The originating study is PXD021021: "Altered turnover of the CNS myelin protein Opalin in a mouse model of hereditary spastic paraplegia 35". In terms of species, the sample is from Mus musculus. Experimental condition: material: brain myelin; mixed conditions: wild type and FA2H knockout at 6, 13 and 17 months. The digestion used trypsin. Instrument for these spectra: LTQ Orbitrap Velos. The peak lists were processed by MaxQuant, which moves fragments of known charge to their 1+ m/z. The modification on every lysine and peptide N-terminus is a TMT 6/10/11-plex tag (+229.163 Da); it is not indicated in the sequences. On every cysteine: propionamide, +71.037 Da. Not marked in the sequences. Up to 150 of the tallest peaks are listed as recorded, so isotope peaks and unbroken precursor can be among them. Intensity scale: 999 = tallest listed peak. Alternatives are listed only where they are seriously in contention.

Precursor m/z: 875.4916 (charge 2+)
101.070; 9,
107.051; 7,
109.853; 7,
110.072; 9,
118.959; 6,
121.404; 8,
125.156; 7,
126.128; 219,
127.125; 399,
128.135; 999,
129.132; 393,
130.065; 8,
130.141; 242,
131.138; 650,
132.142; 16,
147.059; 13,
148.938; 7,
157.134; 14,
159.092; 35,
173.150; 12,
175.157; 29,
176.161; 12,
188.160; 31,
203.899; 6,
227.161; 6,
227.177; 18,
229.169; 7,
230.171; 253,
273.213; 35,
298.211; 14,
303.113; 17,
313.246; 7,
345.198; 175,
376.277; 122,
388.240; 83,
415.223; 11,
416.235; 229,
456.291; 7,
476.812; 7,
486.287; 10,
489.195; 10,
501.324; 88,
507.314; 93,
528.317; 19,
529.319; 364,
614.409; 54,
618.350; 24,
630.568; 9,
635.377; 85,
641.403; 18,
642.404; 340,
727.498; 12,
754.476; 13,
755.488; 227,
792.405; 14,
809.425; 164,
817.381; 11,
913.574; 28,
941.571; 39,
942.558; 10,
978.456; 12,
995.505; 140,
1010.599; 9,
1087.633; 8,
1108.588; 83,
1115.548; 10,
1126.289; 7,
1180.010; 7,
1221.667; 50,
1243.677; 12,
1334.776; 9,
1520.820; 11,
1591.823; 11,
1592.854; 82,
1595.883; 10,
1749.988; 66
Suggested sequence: DALLLWCQMK
How sure: 99%
Runners-up: none in contention
PTMs: only the fixed ones
Elemental formula: C74[13C]8H134N16[15N]2O19S2
Calculated monoisotopic mass: 1748.9723 Da
Bond coverage: 9 of 9
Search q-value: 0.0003
Precursor neutral mass: 1748.969 Da
Residues whose order the peaks leave open: none
Fragment matches: 376.277 (y1), 507.314 (y2), 635.377 (y3), 809.425 (y4), 995.505 (y5), 1108.588 (y6), 1221.667 (y7), 345.198 (b1), 416.235 (b2), 529.319 (b3), 642.404 (b4), 755.488 (b5), 941.571 (b6), 1243.677 (b8), 618.350 (y3-NH3), 792.405 (y4-NH3), 388.240 (a2), 501.324 (a3), 614.409 (a4), 727.498 (a5), 913.574 (a6), 1749.988 (precursor), 227.177 (int LL), 298.211 (int ALL), 303.113 (int CQ), 489.195 (int WCQ), 101.070 (imm(Q)), 159.092 (imm(W)), 230.171 (whole tag), 126.128 (tag reporter), 127.125 (tag reporter), 128.135 (tag reporter), 129.132 (tag reporter), 130.141 (tag reporter), 131.138 (tag reporter), 132.142 (tag reporter iso1)